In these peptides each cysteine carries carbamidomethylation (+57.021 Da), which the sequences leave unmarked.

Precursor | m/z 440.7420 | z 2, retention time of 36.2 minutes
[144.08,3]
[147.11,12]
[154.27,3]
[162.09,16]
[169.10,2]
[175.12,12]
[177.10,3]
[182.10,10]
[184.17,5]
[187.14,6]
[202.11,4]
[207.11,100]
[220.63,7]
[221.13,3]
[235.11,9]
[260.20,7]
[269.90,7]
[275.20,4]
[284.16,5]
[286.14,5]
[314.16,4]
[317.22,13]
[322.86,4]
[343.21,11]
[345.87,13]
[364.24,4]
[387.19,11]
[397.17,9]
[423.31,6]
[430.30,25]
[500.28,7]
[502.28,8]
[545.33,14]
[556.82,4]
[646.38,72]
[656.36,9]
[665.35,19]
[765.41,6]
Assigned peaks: 147.11 -> y(1), 260.20 -> y(2), 317.22 -> y(3), 430.30 -> y(4), 545.33 -> y(5), 646.38 -> y(6), 235.11 -> b(2), 207.11 -> a(2), 286.14 -> int(DLG), 387.19 -> int(TDLG)
Putative IDs:
- SFTDLGLK - confident, 99%
PTMs: none
Formula: C40H65N9O13
Monoisotopic mass: 879.4702 Da
Intensity explained: 58%
Backbone bonds with an ion: 6 of 7
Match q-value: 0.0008
Precursor neutral mass: 879.469 Da

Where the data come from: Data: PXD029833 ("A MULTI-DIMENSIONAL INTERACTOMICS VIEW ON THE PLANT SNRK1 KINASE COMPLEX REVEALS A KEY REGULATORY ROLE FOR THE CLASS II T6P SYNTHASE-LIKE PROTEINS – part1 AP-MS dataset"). The material is from Arabidopsis thaliana. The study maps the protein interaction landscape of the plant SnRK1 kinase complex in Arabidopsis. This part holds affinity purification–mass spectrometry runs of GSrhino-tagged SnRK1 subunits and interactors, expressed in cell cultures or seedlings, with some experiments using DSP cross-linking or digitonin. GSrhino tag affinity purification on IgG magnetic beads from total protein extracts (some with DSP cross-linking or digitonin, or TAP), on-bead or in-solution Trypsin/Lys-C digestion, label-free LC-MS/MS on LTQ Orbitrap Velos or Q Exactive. Digestion was done with trypsin.